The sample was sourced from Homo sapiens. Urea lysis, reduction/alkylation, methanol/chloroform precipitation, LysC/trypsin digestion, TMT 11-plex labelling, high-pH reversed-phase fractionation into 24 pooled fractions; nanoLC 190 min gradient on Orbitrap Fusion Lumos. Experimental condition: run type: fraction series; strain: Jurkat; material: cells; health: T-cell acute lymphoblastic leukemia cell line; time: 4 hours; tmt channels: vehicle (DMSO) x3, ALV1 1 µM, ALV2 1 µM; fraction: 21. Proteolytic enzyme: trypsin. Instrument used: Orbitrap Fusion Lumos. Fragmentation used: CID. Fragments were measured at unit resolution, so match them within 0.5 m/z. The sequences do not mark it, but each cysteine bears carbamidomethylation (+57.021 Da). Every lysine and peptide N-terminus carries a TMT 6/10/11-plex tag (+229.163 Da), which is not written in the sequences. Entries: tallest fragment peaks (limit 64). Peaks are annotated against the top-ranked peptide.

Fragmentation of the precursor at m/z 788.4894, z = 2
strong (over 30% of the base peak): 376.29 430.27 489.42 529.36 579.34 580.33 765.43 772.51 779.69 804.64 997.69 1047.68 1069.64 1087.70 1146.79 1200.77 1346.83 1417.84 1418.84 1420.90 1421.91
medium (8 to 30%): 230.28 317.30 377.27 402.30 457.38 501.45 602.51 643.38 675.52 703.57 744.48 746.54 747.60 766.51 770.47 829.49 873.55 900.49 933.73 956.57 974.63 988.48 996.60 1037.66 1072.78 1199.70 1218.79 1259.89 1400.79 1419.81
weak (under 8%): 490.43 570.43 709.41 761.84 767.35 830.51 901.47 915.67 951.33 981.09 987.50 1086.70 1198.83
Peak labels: 376.29 y1 +K, 489.42 y2 +I, 602.51 y3 +L, 703.57 y4 +T, 804.64 y5 +T, 933.73 y6 +E, 1047.68 y7 +N, 1146.79 y8 +V, 1259.89 y9 +L, 317.30 b1 +S, 430.27 b2 +L, 529.36 b3 +V, 643.38 b4 +N, 772.51 b5 +E, 873.55 b6 +T, 974.63 b7 +T, 1087.70 b8 +L, 1200.77 b9 +I, 915.67 y6-H2O, 956.57 b7-H2O, 1069.64 b8-H2O, 402.30 a2, 501.45 a3, 744.48 a5, 779.69 p-H2O^2, 377.27 y1 M+1, 490.43 y2 M+1
Candidate: SLVNETTLIK, probability 0.99
Formula: C65[13C]8H128N14[15N]2O21; Mass error: -0.4 ppm; Intensity explained: 58%; Bond coverage: 9 of 9; From protein: Ral GTPase-activating protein subunit beta (RALGAPB, Q86X10); Stretches of unproven order: none